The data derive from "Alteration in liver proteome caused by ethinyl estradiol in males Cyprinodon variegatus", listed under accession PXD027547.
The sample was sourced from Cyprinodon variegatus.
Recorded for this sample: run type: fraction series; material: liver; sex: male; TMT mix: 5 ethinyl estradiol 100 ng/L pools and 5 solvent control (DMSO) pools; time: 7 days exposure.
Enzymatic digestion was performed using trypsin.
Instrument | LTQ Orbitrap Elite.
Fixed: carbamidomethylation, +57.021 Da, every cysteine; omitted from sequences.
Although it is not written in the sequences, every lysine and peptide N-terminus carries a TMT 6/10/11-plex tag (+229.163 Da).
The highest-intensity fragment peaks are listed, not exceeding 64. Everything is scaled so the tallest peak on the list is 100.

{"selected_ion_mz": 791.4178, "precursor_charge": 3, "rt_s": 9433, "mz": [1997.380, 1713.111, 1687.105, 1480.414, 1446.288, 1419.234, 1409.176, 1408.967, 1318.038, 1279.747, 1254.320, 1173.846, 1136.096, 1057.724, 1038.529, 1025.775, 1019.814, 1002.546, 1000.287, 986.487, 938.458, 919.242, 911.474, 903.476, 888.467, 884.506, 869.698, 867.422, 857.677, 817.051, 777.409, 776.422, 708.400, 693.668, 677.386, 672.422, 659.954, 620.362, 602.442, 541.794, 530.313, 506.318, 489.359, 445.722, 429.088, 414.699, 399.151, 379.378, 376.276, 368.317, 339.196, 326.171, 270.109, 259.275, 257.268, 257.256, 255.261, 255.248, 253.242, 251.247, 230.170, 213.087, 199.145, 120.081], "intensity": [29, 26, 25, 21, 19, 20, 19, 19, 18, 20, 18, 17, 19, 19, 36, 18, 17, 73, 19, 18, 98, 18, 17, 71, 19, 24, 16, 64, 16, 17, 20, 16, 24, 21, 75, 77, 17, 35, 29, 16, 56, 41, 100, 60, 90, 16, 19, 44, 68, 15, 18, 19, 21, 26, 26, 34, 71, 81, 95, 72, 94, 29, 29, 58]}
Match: LYNSCAVFGPDGEMILK
Posterior probability: 90%
Precursor error: -0.3 ppm
Share of listed intensity explained: 27%
Bond coverage: 7 of 16
Stretches of unproven order: L1-Y2, S4-C5, V7-M14
Ions assigned: 120.081 [imm. F], 230.170 [whole tag], 270.109 [int(GPD)], 376.276 [y1], 399.151 [int(PDGE)], 489.359 [y2], 506.318 [b2], 602.442 [y3], 620.362 [b3], 867.422 [b5], 938.458 [b6]